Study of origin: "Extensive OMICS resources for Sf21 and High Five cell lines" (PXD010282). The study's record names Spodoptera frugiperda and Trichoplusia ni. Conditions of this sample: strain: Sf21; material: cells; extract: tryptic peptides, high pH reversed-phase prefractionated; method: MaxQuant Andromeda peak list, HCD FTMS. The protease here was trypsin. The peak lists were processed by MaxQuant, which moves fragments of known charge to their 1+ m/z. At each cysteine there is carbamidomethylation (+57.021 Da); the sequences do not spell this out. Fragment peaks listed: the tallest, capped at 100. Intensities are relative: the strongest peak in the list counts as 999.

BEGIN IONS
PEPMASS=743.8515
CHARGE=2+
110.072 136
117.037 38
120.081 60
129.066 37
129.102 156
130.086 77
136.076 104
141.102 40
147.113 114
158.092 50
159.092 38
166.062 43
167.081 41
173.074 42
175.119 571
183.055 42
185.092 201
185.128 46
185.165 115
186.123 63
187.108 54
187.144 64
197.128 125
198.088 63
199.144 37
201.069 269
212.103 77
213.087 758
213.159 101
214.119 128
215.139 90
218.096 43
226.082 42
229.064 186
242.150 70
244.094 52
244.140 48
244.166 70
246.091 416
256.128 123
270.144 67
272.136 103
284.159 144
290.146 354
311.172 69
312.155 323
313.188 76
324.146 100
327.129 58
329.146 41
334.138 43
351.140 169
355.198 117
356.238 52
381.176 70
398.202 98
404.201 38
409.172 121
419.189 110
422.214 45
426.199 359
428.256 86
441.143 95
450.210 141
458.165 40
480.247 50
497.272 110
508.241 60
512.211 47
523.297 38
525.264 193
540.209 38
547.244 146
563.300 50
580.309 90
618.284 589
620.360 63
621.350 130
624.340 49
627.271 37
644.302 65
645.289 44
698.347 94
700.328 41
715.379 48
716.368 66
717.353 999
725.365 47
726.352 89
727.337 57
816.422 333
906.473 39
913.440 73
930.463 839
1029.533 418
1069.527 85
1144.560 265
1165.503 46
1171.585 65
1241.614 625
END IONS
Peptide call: MNPDVNVVAQEN(+0.98)R
Certainty: confident
Calculated monoisotopic mass: 1485.6882 Da; Precursor error: +0.2 ppm; Taxon: Spodoptera frugiperda; Order not shown by the fragments: M1-N2
Ions assigned: {"y1-NH3": 158.092, "y1": 175.119, "internal PD-CO": 185.092, "internal VN-CO": 186.123, "internal VV": 199.144, "internal NP": 212.103, "internal PD": 213.087, "internal VN": 214.119, "a2": 218.096, "b2-NH3": 229.064, "b2": 246.091, "y2-H2O": 272.136, "y2": 290.146, "internal PDV": 312.155, "internal VNV": 313.188, "internal NPD": 327.129, "internal DVN": 329.146, "y3": 419.189, "internal NPDV": 426.199, "b4-NH3": 441.143, "internal PDVNV": 525.264, "b5-NH3": 540.209, "y4": 547.244, "y5": 618.284, "y6-NH3": 700.328, "y6": 717.353, "y7": 816.422, "y8-NH3": 913.440, "y8": 930.463, "y9": 1029.533, "y10": 1144.560, "y11": 1241.614}